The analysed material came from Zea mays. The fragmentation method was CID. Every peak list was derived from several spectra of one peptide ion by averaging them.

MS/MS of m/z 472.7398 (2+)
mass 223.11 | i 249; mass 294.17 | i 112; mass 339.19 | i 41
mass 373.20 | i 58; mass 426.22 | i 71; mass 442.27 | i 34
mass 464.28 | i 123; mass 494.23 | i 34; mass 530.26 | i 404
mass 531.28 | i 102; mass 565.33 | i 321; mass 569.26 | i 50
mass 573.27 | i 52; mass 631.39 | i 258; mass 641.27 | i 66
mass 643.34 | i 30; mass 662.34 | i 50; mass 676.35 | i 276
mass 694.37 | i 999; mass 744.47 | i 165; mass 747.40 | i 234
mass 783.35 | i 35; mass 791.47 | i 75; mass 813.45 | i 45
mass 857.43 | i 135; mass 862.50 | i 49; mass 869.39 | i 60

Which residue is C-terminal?
Lysine, written K.

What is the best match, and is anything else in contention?
SYETGIFK [secure, 99%]

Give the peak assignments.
{"a2": 223.11, "y2": 294.17, "y4": 464.28, "y5": 565.33, "y6-H2O": 676.35, "y6": 694.37, "y7": 857.43}

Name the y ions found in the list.
y2, y4, y5, y6 and y7.

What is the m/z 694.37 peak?
The ion y6 gives the peak at m/z 694.37; it corresponds to the last 6 residues (ETGIFK), charge 1+.

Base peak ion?
The peak at m/z 694.37 is y6: the last 6 residues (ETGIFK), charge 1+.